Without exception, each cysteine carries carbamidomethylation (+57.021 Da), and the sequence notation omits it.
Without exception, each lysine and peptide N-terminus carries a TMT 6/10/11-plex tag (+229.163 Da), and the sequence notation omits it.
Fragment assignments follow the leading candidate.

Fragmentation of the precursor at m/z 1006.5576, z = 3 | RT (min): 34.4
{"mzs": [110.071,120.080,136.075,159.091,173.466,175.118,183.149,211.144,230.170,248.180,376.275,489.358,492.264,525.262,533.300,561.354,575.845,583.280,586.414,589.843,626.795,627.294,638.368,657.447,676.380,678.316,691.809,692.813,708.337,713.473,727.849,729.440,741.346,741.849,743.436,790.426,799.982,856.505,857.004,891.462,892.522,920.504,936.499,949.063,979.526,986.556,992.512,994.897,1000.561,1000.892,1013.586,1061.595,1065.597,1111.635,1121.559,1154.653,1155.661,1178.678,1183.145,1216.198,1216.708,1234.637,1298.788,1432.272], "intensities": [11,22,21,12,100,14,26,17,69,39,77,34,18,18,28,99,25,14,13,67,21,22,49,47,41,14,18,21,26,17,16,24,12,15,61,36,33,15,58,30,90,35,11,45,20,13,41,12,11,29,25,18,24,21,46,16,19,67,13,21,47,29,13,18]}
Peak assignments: 376.275 y1 +K, 561.354 y3 +GQ, 676.380 y4 +N(deam), 790.426 y5 +N, 891.462 y6 +T, 992.512 y7 +T, 1121.559 y8 +E, 1234.637 y9 +L, 920.504 y15++, 1155.661 y17++ +KL, 492.264 b2 +FD, 708.337 b4 +TD, 1065.597 b5 +K, 533.300 b5++, 1178.678 b6 +L, 589.843 b6++, 638.368 b7++ +P, 743.436 b9++ +PI, 799.982 b10++ +L, 857.004 b11++ +N, 892.522 b12++ +A, 949.063 b13++ +L, 1013.586 b14++ +E, 1000.561 parent-H2O+++, 1000.892 parent-NH3+++, 183.149 int. LP-CO, 211.144 int. LP, 120.080 imm(F), 230.170 tag ion
Leading candidate: FDTDKLPPILNALETTNN(deam)GQK (99%)
Mods: deamidation on N18 | Formula: C126[13C]12H224N29[15N]3O42 | Calculated mass: 3016.6690 Da | Error: -6.0 ppm | Explained intensity: 61% | Cleavages seen: 16 of 20 | From protein: ATP synthase subunit beta (CTHT_0006240, G0RYC9) | Species: Chaetomium thermophilum | Residues the ladder does not order: F1-D2, T3-D4, P8-I9, G19-Q20

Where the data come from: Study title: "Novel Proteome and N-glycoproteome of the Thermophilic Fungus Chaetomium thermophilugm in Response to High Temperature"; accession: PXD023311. Sample species: Thermochaetoides thermophila. Conditions of this sample: strain: CGMCC 3.17990; material: mycelium; medium: CCM medium; time: 3 days growth; temperature: 30, 50 and 55 °C mixed in one TMT set; fraction: 8. Proteins were digested with trypsin. Data were collected with HCD fragmentation on Q Exactive Plus.